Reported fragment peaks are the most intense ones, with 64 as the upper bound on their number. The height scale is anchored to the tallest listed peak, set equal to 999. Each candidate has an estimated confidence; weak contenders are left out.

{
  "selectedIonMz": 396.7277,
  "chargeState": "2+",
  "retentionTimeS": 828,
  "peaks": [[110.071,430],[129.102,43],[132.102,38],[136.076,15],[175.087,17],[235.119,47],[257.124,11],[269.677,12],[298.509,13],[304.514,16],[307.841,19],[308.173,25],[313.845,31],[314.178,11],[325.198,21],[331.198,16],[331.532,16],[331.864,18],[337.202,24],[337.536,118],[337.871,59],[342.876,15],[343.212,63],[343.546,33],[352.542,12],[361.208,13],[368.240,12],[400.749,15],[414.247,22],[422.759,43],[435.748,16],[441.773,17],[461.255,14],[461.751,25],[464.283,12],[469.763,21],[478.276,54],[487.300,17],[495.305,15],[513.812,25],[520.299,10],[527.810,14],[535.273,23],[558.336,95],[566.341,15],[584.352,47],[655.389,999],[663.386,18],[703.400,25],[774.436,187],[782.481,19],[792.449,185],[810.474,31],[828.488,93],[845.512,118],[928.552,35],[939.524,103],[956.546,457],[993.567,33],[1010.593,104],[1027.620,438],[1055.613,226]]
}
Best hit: HPARLGAA, probability 98%
Chemical formula: C34H57N13O9 | Error: +0.8 ppm | Matched intensity: 40% | Backbone bonds with an ion: 5 of 7 | Protein match: Protein tyrosine phosphatase receptor type C-associated protein (PTPRCAP, Q14761) | Protein positions: 66-73 | Observed mass: 791.441 Da | Residues the ladder does not order: L5-A7
Ion assignments: y4 at 331.198, y5 +R at 487.300, y6 +A at 558.336, y7 +P at 655.389, b2 +HP at 235.119, b7 at 703.400, b6-NH3^2 at 308.173, precursor at 792.449, int. PAR at 325.198, int. PARLG at 495.305, int. PARLGA at 566.341, H immonium at 110.071

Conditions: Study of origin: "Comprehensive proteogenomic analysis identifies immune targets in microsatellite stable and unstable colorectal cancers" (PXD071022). Species of origin: Homo sapiens. The sample: material: primary tumor tissue (colon); clinical group: colorectal adenocarcinoma; extract: HLA class I peptides (W6/32 immunoprecipitation). Was there a digestion step? No, the peptides were measured without protease treatment. Acquisition was done on Orbitrap Ascend.